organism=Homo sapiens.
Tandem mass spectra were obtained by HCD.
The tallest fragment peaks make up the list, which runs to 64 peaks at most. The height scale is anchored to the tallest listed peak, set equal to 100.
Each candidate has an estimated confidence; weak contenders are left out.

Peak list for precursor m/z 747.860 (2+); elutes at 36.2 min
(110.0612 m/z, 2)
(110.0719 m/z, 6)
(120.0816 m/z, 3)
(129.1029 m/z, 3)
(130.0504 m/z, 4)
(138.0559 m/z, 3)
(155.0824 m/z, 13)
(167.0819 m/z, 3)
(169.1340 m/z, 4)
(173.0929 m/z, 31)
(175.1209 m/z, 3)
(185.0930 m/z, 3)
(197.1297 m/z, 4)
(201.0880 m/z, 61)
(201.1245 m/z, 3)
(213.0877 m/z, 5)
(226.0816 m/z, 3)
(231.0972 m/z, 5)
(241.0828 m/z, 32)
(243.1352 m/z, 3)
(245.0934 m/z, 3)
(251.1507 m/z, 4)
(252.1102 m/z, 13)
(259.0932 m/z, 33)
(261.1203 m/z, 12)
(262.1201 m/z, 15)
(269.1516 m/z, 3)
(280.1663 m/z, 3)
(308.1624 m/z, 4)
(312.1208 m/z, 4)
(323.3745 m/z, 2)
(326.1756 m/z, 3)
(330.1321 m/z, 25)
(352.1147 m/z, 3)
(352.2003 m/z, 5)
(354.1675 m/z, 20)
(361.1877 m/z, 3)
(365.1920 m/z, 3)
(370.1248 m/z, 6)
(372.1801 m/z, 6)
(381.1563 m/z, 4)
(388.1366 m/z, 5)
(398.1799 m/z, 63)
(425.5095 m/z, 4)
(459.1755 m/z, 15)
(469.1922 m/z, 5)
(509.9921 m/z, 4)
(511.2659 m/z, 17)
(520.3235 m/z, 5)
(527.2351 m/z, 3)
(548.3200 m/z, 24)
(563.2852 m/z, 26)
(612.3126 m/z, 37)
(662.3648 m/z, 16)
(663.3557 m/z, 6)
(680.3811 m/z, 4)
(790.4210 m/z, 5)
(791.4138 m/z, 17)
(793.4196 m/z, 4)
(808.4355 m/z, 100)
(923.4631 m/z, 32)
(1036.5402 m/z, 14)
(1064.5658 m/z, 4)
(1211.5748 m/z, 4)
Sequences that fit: {"AEEELDPVTLHNQ": "confident, 99%"}
PTMs: none; Elemental formula: C63H99N17O25; Calculated mass: 1493.6998 Da; Precursor neutral mass: 1493.705 Da; Order not shown by the fragments: A1-E2, P7-V8, N12-Q13
Ion assignments:
(110.0612 m/z, 2) [?]
(110.0719 m/z, 6) [imm H]
(120.0816 m/z, 3) [?]
(129.1029 m/z, 3) [?]
(130.0504 m/z, 4) [y1-NH3]
(138.0559 m/z, 3) [?]
(155.0824 m/z, 13) [?]
(167.0819 m/z, 3) [?]
(169.1340 m/z, 4) [internal PV-CO]
(173.0929 m/z, 31) [a2]
(175.1209 m/z, 3) [?]
(185.0930 m/z, 3) [internal DP-CO]
(197.1297 m/z, 4) [internal PV]
(201.0880 m/z, 61) [b2]
(201.1245 m/z, 3) [internal VT]
(213.0877 m/z, 5) [internal DP]
(226.0816 m/z, 3) [?]
(231.0972 m/z, 5) [internal EE-CO]
(241.0828 m/z, 32) [internal EE-H2O]
(243.1352 m/z, 3) [internal EL]
(245.0934 m/z, 3) [?]
(251.1507 m/z, 4) [internal LH]
(252.1102 m/z, 13) [internal HN]
(259.0932 m/z, 33) [internal EE]
(261.1203 m/z, 12) [y2]
(262.1201 m/z, 15) [?]
(269.1516 m/z, 3) [?]
(280.1663 m/z, 3) [?]
(308.1624 m/z, 4) [?]
(312.1208 m/z, 4) [b3-H2O]
(323.3745 m/z, 2) [?]
(326.1756 m/z, 3) [internal LDP]
(330.1321 m/z, 25) [b3]
(352.1147 m/z, 3) [?]
(352.2003 m/z, 5) [internal TLH]
(354.1675 m/z, 20) [internal EEL-H2O]
(361.1877 m/z, 3) [?]
(365.1920 m/z, 3) [internal LHN]
(370.1248 m/z, 6) [internal EEE-H2O]
(372.1801 m/z, 6) [internal EEL]
(381.1563 m/z, 4) [y3-NH3]
(388.1366 m/z, 5) [internal EEE]
(398.1799 m/z, 63) [y3]
(425.5095 m/z, 4) [?]
(459.1755 m/z, 15) [b4]
(469.1922 m/z, 5) [?]
(509.9921 m/z, 4) [?]
(511.2659 m/z, 17) [y4]
(520.3235 m/z, 5) [?]
(527.2351 m/z, 3) [?]
(548.3200 m/z, 24) [internal PVTLH]
(563.2852 m/z, 26) [?]
(612.3126 m/z, 37) [y5]
(662.3648 m/z, 16) [internal PVTLHN]
(663.3557 m/z, 6) [?]
(680.3811 m/z, 4) [?]
(790.4210 m/z, 5) [y7-H2O]
(791.4138 m/z, 17) [y7-NH3]
(793.4196 m/z, 4) [?]
(808.4355 m/z, 100) [y7]
(923.4631 m/z, 32) [y8]
(1036.5402 m/z, 14) [y9]
(1064.5658 m/z, 4) [?]
(1211.5748 m/z, 4) [?]